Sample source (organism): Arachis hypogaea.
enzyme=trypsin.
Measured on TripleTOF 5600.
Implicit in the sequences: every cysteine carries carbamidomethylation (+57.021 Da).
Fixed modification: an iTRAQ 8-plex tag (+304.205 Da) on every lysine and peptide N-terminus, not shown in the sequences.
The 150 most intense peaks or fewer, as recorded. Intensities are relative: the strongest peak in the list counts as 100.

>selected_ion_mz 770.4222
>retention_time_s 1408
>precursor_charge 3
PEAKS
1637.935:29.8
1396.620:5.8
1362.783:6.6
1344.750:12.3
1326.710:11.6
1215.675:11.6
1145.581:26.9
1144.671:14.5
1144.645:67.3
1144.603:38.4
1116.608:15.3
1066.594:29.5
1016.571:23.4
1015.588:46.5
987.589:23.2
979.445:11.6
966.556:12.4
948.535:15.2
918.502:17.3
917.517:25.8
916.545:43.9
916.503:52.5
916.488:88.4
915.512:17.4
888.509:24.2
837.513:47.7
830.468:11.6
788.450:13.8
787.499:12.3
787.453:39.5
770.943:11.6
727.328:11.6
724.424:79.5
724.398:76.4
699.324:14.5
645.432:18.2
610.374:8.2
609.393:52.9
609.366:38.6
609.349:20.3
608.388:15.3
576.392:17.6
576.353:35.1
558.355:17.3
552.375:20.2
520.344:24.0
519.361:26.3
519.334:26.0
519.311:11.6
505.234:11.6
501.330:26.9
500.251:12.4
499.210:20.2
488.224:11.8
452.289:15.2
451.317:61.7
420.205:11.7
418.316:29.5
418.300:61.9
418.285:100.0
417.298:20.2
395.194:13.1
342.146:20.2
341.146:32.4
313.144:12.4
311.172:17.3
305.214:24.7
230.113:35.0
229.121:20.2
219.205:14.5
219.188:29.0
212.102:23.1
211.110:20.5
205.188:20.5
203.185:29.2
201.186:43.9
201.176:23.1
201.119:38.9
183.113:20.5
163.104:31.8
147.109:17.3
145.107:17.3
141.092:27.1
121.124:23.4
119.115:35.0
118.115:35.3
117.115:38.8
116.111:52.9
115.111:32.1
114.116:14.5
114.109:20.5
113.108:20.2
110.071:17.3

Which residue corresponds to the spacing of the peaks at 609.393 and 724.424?
Measured gap 115.031 versus residue mass 115.027: a match to aspartate (D).

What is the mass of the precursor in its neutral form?
2308.245 Da [(m/z − 1.00728) × 3].

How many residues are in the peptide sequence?
Residue count: 16.

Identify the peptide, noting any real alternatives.
ITGPNEVEVTQIDGTK
Estimated confidence: high, 99%

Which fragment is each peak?
ion	m/z
tag reporter	113.11
tag reporter	114.11
tag reporter	114.12
tag reporter	115.11
tag reporter	116.11
tag reporter	117.12
tag reporter	118.12
tag reporter	119.12
cleaved tag	305.21
int. PNE	341.15
b(1)	418.30
y(1)	451.32
b(2)-H2O	501.33
b(2)	519.33
y(2)	552.38
b(3)-H2O	558.36
y(3)	609.39
y(4)	724.42
b(5)	787.45
b(5) isotope	788.45
y(5)	837.51
b(6)	916.50
y(6)-NH3	948.54
a(7)	987.59
b(7)	1015.59
y(7)	1066.59
b(8)	1144.60
b(10)-H2O	1326.71
b(10)	1344.75